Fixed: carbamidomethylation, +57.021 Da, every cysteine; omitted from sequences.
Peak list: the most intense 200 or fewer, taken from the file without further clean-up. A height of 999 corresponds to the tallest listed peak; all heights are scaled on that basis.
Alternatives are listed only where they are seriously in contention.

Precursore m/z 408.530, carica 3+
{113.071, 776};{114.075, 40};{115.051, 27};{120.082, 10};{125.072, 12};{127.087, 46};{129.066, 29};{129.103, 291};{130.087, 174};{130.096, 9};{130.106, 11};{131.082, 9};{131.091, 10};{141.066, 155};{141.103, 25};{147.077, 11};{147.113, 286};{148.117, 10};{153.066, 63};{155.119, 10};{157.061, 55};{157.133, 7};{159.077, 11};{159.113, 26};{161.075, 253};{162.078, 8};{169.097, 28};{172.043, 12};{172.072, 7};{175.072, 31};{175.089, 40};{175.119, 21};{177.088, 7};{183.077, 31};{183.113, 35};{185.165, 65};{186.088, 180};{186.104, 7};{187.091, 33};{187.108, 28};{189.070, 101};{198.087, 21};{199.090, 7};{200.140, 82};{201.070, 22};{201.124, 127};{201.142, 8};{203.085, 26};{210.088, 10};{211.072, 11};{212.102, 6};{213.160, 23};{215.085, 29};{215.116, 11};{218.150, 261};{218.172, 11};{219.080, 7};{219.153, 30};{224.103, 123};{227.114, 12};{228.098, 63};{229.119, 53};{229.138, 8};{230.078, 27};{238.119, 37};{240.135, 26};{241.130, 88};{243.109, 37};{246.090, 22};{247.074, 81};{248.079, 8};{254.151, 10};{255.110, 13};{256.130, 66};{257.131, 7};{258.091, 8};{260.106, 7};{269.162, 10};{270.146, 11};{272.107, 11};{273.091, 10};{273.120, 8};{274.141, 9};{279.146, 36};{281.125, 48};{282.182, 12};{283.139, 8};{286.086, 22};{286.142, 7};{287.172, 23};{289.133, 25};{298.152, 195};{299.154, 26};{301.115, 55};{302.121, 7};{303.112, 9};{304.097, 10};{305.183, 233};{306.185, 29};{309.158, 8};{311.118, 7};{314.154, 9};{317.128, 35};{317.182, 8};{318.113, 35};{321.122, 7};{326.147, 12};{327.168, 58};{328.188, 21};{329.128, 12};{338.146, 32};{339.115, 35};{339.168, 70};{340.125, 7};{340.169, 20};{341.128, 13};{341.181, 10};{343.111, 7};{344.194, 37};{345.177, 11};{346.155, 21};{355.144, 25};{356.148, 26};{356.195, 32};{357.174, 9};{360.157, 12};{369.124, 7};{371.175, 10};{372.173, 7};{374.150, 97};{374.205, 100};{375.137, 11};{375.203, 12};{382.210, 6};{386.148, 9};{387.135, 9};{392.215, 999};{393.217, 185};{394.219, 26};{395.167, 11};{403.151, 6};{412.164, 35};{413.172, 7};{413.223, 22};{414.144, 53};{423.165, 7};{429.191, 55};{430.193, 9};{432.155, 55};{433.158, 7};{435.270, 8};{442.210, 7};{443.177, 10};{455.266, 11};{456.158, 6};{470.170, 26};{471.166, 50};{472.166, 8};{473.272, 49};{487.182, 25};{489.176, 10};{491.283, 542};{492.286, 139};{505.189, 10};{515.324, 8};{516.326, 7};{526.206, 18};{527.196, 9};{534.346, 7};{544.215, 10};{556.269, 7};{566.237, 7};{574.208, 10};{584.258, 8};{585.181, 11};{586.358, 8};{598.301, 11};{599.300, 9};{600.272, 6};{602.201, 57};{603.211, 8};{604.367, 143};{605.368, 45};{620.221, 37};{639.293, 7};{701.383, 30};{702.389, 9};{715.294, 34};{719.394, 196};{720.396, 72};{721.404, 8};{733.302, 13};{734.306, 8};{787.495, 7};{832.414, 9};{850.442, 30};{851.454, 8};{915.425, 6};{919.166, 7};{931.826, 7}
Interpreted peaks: 147.11 [y1] | 218.15 [y2] | 305.18 [y3] | 392.22 [y4] | 491.28 [y5] | 604.37 [y6] | 719.39 [y7] | 850.44 [y8] | 189.07 [b2] | 246.09 [b3] | 303.11 [b4] | 374.15 [b5] | 505.19 [b6] | 620.22 [b7] | 733.30 [b8] | 129.10 [y1-H2O] | 130.09 [y1-NH3] | 200.14 [y2-H2O] | 201.12 [y2-NH3] | 287.17 [y3-H2O] | 374.21 [y4-H2O] | 473.27 [y5-H2O] | 586.36 [y6-H2O] | 701.38 [y7-H2O] | 487.18 [b6-H2O] | 715.29 [b8-H2O] | 161.08 [a2] | 346.16 [a5] | 115.05 [internal GG] | 129.07 [internal GA] | 131.08 [internal SA-CO] | 141.07 [internal SA-H2O] | 147.08 [internal SS-CO] | 157.06 [internal SS-H2O] | 159.08 [internal SA] | 159.11 [internal VS-CO] | 169.10 [internal VS-H2O] | 175.07 [internal SS] | 175.09 [internal AM-CO] | 185.17 [internal LV-CO] | 186.09 [internal GGA] | 187.11 [internal VS] | 203.09 [internal AM] | 213.16 [internal LV] | 219.08 [internal MD-CO] | 229.12 [internal DL] | 247.07 [internal MD] | 256.13 [internal VSS-H2O] | 260.11 [internal GAM] | 274.14 [internal VSS] | 317.13 [internal MGGA] | 318.11 [internal AMD] | 328.19 [internal DLV] | 345.18 [internal VSSA] | 360.16 [internal MDL] | 130.11 [y1-H2O M+1] | 148.12 [y1 M+1] | 162.08 [a2 M+1] | 187.09 [internal GGA M+1] | 201.14 [y2-H2O M+1] | 219.15 [y2 M+1] | 248.08 [internal MD M+1] | 257.13 [internal VSS-H2O M+1] | 306.19 [y3 M+1] | 393.22 [y4 M+1] | 394.22 [y4 M+2] | 492.29 [y5 M+1] | 605.37 [y6 M+1] | 702.39 [y7-H2O M+1] | 720.40 [y7 M+1] | 721.40 [y7 M+2] | 734.31 [b8 M+1]
Top candidate: GMGGAMDLVSSAK
How sure: 0.99
Calculated monoisotopic mass: 1222.5686 Da | Protein match: Succinyl-CoA:3-ketoacid coenzyme A transferase 1, mitochondrial (OXCT1, P55809) | Protein positions: 422-434 | Taxon: Homo sapiens | Observed mass: 1222.568 Da | Order not fixed by the main ion series: G1-M2

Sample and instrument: Taxonomy: Homo sapiens. The protease used was trypsin. Fragmentation: HCD.